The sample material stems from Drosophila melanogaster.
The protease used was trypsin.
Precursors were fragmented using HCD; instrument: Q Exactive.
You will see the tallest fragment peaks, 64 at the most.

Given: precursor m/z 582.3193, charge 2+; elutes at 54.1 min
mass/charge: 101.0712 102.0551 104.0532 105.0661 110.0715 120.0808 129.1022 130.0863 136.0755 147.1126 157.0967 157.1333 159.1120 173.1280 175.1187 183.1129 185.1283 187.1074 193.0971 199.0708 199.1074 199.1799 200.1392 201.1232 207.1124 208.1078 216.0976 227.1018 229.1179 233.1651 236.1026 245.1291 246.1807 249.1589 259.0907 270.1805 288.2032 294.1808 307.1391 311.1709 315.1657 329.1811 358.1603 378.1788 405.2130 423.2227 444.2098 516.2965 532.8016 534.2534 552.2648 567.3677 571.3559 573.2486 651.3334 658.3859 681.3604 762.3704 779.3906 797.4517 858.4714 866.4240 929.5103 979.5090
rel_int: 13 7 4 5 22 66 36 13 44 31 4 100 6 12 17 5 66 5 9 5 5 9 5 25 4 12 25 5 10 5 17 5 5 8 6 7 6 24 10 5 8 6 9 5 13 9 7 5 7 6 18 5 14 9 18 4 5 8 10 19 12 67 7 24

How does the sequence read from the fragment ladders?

The precursor sits at m/z 582.3193 with charge 2+, so the neutral mass is 1162.624 Da.

y series (read from the C-terminus; start 19.018, water plus a proton):
y1 147.1126: +128.0948 = K
y2 294.1808: +147.0682 = F
y3 423.2227: +129.0419 = E
y4 552.2648: +129.0421 = E
y5 651.3334: +99.0686 = V
y6 779.3906: +128.0572 = Q
y7 866.4240: +87.0334 = S
y8 979.5090: +113.0850 = L/I
From the last y ion to the intact peptide (MH+): 184.12 = a gap that may be A + L/I (this step gives no order)

Reading, N- to C-terminus: [184.12 Da]LSQVEEFK (unresolved stretches are given as masses). L = Leu or Ile.

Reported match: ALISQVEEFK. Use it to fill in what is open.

184.12: AL, 184.121 by calculation
Whole peptide: calculated 1162.623 Da, measured 1162.624.

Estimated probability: 0.99
Assignments: 101.0712 -> imm. Q, 102.0551 -> imm. E, 120.0808 -> imm. F, 129.1022 -> y1-H2O, 130.0863 -> y1-NH3, 147.1126 -> y1, 157.1333 -> a2, 173.1280 -> int. IS-CO, 183.1129 -> int. IS-H2O, 185.1283 -> b2, 201.1232 -> int. IS, 216.0976 -> int. SQ, 229.1179 -> int. VE, 259.0907 -> int. EE, 294.1808 -> y2, 311.1709 -> int. ISQ-H2O, 315.1657 -> int. SQV, 329.1811 -> int. ISQ, 358.1603 -> int. VEE, 405.2130 -> y3-H2O, 423.2227 -> y3, 444.2098 -> int. SQVE, 534.2534 -> y4-H2O, 552.2648 -> y4, 651.3334 -> y5, 762.3704 -> y6-NH3, 779.3906 -> y6, 866.4240 -> y7, 979.5090 -> y8